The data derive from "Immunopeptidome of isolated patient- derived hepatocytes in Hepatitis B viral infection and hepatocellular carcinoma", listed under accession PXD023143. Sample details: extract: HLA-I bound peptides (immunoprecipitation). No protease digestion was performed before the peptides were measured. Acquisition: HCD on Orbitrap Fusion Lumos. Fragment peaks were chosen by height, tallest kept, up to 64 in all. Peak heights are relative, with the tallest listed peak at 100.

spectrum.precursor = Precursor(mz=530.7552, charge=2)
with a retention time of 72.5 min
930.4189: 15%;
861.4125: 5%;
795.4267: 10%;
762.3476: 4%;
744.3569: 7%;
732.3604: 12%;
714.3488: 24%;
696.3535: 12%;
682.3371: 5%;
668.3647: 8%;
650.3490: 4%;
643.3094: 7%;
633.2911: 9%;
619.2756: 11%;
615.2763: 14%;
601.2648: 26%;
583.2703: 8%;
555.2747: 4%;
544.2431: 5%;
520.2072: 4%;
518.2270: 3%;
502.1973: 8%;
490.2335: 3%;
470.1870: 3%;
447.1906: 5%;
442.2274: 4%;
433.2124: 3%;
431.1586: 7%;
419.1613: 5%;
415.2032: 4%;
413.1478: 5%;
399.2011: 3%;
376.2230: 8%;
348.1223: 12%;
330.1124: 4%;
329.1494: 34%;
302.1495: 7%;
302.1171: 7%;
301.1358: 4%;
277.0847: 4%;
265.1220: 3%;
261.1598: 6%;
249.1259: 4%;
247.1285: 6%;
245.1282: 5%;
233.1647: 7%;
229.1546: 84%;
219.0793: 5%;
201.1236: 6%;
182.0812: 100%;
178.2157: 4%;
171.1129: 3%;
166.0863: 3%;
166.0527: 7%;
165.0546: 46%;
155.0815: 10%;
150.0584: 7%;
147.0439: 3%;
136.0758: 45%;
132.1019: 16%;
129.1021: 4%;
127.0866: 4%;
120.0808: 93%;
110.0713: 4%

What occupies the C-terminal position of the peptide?
Residue: tyrosine (Y).

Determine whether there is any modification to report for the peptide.
Yes. To be listed: oxidation on M4.

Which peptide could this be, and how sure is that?
1. VAEM[+15.9949]ATLFY (very strong)

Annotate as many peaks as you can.
imm. F: 120.08
imm. Y: 136.08
b2: 171.11
y1: 182.08
internal-M[+15.9949]A: 219.08
internal-LF-CO: 233.16
internal-LF: 261.16
internal-EM[+15.9949]: 277.08
y2: 329.15
internal-AEM[+15.9949]-H2O: 330.11
internal-AEM[+15.9949]: 348.12
internal-AEM[+15.9949]A: 419.16
internal-M[+15.9949]ATL: 433.21
b4: 447.19
a5: 490.23
b5: 518.23
b6-CH4SO: 555.27
b6-H2O: 601.26
b6: 619.28
b7-CH4SO: 668.36
b7-H2O: 714.35
b7: 732.36
b8-H2O: 861.41

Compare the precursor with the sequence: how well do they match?
The error is +1.1 ppm, given a calculated m/z of 530.7546.